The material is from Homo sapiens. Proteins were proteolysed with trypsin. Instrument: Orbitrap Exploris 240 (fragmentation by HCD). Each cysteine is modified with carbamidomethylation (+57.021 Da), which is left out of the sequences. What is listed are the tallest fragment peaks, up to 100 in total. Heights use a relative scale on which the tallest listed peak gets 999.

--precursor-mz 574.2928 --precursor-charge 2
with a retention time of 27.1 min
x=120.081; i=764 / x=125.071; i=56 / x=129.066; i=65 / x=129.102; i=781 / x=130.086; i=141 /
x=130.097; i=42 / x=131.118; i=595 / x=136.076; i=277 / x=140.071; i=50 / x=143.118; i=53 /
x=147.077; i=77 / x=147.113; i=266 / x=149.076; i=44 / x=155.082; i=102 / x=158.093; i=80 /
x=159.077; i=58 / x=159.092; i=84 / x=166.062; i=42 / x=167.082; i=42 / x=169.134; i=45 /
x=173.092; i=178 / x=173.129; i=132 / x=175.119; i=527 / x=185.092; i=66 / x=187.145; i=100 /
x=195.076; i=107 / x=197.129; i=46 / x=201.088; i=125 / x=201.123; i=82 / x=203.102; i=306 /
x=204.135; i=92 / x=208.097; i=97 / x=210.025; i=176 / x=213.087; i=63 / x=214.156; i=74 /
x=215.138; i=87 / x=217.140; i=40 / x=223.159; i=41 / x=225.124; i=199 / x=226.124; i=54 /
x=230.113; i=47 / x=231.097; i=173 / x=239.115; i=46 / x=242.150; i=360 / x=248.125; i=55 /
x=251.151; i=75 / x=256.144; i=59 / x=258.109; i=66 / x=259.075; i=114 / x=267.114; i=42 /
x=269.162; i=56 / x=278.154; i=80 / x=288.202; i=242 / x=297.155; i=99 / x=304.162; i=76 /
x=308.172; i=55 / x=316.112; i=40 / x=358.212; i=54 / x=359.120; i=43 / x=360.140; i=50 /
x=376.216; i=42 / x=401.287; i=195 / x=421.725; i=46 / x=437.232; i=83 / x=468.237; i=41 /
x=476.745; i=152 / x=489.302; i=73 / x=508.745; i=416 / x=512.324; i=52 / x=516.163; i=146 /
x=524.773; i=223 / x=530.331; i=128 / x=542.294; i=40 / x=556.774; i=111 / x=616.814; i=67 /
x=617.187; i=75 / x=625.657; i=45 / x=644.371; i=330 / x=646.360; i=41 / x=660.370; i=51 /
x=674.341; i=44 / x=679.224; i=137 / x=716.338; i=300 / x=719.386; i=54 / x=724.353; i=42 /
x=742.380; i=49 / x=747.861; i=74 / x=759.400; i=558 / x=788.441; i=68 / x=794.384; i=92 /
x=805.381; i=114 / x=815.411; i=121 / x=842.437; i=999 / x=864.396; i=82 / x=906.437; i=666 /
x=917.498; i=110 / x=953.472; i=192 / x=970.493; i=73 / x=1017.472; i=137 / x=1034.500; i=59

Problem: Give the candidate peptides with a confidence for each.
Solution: LQM[Oxidation]DNELLR (99%)

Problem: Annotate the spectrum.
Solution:
158.09,y1-NH3+
175.12,y1+
214.16,a2+
225.12,b2-NH3+
242.15,b2+
288.20,y2+
359.12,DNE internal
401.29,y3+
508.75,y8-H2O++
512.32,y4-H2O+
530.33,y4+
542.29,parent-CH4SO++
644.37,y5+
742.38,y6-NH3+
759.40,y6+
842.44,y7-CH4SO+
906.44,y7+
970.49,y8-CH4SO+
1017.47,y8-NH3+
1034.50,y8+

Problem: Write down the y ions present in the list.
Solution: y1, y2, y3, y4, y5, y6, y7 and y8.